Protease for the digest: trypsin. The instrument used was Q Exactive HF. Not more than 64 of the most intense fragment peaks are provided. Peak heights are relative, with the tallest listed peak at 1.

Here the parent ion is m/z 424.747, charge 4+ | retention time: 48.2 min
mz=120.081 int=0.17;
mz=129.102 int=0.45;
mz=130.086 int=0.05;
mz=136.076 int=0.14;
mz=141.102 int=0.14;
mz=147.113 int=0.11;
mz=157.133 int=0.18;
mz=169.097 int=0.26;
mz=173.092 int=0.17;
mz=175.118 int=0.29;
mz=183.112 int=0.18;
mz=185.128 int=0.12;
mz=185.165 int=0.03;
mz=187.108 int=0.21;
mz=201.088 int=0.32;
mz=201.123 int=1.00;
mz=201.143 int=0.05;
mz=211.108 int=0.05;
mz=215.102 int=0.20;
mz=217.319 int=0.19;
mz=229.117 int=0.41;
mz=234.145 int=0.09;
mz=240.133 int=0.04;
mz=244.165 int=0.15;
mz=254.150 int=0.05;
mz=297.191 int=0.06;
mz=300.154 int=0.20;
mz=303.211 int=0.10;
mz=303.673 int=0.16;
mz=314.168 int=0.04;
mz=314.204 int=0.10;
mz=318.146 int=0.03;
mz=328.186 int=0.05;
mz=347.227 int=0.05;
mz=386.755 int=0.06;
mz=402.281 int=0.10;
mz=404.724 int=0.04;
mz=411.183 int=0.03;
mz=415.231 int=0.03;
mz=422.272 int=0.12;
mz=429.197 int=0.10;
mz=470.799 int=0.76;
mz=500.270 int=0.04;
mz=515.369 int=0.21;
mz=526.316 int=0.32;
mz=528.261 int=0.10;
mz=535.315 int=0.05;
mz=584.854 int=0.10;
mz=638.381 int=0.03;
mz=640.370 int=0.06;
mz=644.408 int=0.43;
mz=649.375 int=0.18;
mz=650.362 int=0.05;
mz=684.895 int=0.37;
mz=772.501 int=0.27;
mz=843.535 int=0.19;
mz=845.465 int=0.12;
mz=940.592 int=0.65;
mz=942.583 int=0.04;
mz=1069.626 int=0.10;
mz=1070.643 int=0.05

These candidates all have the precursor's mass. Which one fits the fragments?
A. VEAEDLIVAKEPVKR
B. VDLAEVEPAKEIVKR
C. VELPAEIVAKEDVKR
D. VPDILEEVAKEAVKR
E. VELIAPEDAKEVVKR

Option: B; peptide: VDLAEVEPAKEIVKR. Matched b and y ions stand at 7 for A, 20 for B, 4 for C, 3 for D and 5 for E.

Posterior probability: 99%
Interpreted peaks:
m/z 141.102: PA-CO internal
m/z 157.133: LA-CO internal
m/z 169.097: PA internal
m/z 173.092: AE-CO internal
m/z 175.118: y1
m/z 185.128: LA internal
m/z 187.108: a2
m/z 201.088: AE internal
m/z 201.123: DL-CO internal
m/z 215.102: b2
m/z 229.117: DL internal
m/z 297.191: PAK internal
m/z 300.154: DLA internal
m/z 303.211: y2
m/z 314.168: LAE internal
m/z 314.204: y8³⁺
m/z 328.186: b3
m/z 386.755: y6²⁺
m/z 402.281: y3
m/z 422.272: y7²⁺
m/z 429.197: DLAE internal
m/z 470.799: y8²⁺
m/z 500.270: a5
m/z 515.369: y4
m/z 526.316: y9-H2O²⁺
m/z 528.261: b5
m/z 535.315: y9²⁺
m/z 584.854: y10²⁺
m/z 638.381: PAKEIV internal
m/z 640.370: y11-H2O²⁺
m/z 644.408: y5
m/z 649.375: y11²⁺
m/z 684.895: y12²⁺
m/z 772.501: y6
m/z 843.535: y7
m/z 940.592: y8
m/z 1069.626: y9